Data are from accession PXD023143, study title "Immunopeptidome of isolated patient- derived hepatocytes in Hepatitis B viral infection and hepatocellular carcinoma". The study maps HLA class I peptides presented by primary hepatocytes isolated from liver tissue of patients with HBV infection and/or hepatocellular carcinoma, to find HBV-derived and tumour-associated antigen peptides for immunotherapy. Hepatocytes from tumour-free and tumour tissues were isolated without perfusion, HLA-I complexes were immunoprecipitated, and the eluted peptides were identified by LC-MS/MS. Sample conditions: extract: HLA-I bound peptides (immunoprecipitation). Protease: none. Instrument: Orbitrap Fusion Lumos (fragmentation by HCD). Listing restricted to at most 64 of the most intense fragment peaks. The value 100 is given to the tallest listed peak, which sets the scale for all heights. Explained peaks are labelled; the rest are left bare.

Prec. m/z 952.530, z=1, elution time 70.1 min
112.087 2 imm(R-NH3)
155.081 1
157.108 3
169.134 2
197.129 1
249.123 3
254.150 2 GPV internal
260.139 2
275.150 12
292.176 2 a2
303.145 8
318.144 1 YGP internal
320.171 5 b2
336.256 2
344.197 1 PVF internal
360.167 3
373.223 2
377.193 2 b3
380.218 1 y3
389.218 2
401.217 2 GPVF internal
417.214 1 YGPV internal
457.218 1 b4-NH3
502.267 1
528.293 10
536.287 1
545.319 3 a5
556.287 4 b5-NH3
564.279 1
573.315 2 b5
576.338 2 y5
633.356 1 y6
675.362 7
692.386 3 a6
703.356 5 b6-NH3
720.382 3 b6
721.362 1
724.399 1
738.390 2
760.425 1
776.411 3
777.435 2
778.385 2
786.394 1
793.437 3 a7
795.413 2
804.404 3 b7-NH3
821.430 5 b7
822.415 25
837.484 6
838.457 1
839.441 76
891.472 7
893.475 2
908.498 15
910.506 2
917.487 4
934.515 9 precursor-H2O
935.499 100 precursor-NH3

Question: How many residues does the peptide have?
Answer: 8 residues long.

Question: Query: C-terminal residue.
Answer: L/I, that is, leucine or isoleucine.

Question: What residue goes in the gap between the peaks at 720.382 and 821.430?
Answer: The residue matching the gap of 101.048 is threonine (T), residue mass 101.048.

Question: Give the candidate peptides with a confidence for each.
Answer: RYGPVFTI (almost certain, 99%)

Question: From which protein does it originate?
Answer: Cytochrome P450 2A13 (CYP2A13, Q16696), residues 64 to 71; number of other genes with the same peptide: 1.

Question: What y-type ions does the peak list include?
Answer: y3, y5 and y6.

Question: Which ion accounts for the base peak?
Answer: The annotation at m/z 935.499 is precursor-NH3, which stands for the whole peptide after loss of ammonia.